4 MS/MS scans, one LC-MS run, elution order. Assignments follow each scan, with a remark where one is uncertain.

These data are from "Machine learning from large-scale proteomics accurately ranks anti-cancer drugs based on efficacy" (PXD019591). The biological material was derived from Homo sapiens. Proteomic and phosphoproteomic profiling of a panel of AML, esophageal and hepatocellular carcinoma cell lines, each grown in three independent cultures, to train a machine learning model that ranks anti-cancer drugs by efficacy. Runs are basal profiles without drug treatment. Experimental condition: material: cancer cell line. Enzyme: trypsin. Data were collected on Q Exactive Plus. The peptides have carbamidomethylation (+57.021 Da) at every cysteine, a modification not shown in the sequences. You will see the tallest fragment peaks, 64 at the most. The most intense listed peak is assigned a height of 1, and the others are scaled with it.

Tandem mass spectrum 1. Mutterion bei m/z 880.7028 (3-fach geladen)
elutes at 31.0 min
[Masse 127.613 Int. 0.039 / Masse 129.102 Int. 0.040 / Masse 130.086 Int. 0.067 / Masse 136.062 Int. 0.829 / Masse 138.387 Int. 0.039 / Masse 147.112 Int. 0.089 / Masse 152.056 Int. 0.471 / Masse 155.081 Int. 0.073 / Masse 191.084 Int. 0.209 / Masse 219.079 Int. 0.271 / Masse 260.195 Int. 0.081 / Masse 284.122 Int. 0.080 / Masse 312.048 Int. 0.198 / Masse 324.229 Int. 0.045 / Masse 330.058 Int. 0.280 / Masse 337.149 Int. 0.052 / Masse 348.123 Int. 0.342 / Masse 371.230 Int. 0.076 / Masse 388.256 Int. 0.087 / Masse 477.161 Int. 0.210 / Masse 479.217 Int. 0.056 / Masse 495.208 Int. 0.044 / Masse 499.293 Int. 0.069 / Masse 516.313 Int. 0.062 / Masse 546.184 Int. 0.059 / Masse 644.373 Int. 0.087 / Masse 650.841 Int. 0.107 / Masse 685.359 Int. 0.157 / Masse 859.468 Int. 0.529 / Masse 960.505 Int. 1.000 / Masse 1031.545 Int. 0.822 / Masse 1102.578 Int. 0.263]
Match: M[Oxidation]AEESSSSSSSSS[Phospho]PTAATSQQQQLK (0.70); else M[Oxidation]AEESSSSSSSS[Phospho]SPTAATSQQQQLK (0.05)
Same sequence; the site is what is uncertain.
Precursor neutral mass: 2639.087 Da
Fragment assignments (best match):
129.102 → y1-H2O
130.086 → y1-NH3
147.112 → y1
155.081 → b2-CH4SO
191.084 → a2
219.079 → b2
260.195 → y2
284.122 → b3-CH4SO
348.123 → b3
371.230 → y3-NH3
388.256 → y3
477.161 → b4
499.293 → y4-NH3
516.313 → y4
546.184 → b5-H2O
644.373 → y5
650.841 → y12++
685.359 → y13-H3PO4++
859.468 → y7
960.505 → y8
1031.545 → y9
1102.578 → y10

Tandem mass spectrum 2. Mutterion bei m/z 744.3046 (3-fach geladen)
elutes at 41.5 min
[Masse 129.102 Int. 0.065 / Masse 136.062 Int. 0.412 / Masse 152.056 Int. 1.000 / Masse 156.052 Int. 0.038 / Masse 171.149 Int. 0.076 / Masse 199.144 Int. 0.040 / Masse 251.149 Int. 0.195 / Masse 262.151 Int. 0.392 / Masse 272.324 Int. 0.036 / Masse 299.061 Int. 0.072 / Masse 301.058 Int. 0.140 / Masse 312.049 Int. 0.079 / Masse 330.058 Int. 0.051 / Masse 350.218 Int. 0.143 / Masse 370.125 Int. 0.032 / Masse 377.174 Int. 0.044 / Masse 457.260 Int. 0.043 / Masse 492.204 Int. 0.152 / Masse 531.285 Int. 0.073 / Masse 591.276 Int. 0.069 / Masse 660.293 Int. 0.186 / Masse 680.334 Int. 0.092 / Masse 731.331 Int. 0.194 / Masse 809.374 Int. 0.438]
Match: IHVSDQELQS[Phospho]ANAS[Phospho]VDDSR (0.99)
Calculated monoisotopic mass: 2229.8941 Da
Error: -0.9 ppm
Bonds covered: 8 of 18
Protein: Ubiquitin-like modifier-activating enzyme 1 (UBA1, P22314)
Protein's organism: Homo sapiens
Precursor neutral mass: 2229.892 Da
Order not shown by the fragments: I1-H2, S4-Q6, L8-S14, S18-R19
Fragment assignments:
251.149 → b2
262.151 → y2
350.218 → b3
377.174 → y3
492.204 → y4
591.276 → y5
660.293 → y6-H3PO4
680.334 → b6
731.331 → y7-H3PO4
809.374 → b7

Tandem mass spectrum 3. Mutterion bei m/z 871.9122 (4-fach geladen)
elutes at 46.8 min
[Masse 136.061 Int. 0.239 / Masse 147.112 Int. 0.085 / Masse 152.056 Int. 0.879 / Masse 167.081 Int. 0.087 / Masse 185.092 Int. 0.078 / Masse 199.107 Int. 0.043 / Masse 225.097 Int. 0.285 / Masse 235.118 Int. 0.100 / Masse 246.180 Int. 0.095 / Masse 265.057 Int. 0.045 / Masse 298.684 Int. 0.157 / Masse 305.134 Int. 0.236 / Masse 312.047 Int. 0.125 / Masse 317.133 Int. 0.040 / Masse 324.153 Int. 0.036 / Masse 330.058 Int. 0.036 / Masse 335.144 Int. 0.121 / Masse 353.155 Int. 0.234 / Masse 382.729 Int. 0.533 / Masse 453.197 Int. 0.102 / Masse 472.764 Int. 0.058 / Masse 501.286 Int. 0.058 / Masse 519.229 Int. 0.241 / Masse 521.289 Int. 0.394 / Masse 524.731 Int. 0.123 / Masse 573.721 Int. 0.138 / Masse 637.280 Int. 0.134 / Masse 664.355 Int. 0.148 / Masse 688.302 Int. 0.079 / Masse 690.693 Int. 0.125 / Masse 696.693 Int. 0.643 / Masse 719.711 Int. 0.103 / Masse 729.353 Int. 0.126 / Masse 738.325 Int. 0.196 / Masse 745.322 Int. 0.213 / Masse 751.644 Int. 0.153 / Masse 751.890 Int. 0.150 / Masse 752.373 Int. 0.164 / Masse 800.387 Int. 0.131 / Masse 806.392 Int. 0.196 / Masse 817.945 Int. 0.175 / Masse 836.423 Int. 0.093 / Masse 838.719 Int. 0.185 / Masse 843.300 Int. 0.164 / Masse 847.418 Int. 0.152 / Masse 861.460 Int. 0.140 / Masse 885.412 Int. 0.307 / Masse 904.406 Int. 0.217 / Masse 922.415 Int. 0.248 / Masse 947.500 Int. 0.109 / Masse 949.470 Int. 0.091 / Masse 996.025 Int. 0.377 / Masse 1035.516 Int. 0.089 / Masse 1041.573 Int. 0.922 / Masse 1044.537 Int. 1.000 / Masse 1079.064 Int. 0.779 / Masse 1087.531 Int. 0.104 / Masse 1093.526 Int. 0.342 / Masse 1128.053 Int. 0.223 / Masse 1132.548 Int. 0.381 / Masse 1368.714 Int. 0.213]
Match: TPSPPEEPSPLPS[Phospho]PTASPNHTLAPAS[Phospho]PAPARPR (0.75); else TPSPPEEPSPLPS[Phospho]PTASPNHT[Phospho]LAPASPAPARPR (0.05)
Same sequence; the site is what is uncertain.
Protein: Amphiphysin (AMPH, P49418)
Protein's organism: Homo sapiens
Precursor neutral mass: 3483.620 Da
Fragment assignments (best match):
199.107 → b2
298.684 → y5++
324.153 → PPE internal
335.144 → NHT-H2O internal
353.155 → NHT internal
382.729 → y7++
453.197 → PPEE internal
501.286 → y10-H3PO4++
637.280 → PSPPEE internal
738.325 → b7
752.373 → y14-H2O++
817.945 → y16-H3PO4++
847.418 → parent-H3PO4++++
861.460 → y17-H3PO4++
904.406 → b9-H2O
922.415 → b9
947.500 → y19-H3PO4++
996.025 → y20-H3PO4++
1128.053 → y22-H3PO4++
1132.548 → b11

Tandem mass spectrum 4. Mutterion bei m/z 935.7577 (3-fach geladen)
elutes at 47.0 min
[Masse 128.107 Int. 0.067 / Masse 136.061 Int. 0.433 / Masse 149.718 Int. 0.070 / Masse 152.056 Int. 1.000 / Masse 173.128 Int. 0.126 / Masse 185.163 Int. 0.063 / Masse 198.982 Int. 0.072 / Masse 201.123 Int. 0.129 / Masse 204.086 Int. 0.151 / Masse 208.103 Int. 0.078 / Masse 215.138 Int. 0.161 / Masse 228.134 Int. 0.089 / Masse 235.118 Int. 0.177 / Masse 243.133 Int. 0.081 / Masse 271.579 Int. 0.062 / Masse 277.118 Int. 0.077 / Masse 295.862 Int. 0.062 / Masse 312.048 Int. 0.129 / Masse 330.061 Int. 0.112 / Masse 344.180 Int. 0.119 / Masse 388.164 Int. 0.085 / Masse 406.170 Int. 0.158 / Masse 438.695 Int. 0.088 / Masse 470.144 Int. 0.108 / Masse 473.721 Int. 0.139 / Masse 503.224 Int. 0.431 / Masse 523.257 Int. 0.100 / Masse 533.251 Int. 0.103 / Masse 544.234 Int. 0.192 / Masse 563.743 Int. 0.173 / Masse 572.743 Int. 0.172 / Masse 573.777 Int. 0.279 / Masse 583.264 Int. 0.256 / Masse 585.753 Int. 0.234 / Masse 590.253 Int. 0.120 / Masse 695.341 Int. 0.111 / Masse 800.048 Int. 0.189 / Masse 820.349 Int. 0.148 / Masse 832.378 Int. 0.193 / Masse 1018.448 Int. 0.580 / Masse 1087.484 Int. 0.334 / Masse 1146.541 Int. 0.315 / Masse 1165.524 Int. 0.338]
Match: IEM[Oxidation]NKADNDAGNAAIDSLLNY[Phospho]ETVK (0.35); else IEM[Oxidation]NKADNDAGNAAIDSLLNYET[Phospho]VK (0.15); else IEM[Oxidation]NKADNDAGNAAIDS[Phospho]LLNYETVK (0.05)
Same sequence; the site is what is uncertain.
Precursor neutral mass: 2804.251 Da
Fragment assignments (best match):
215.138 → a2
243.133 → b2
473.721 → y7++
573.777 → y9++
1087.484 → y20++
1146.541 → y9
1165.524 → b21++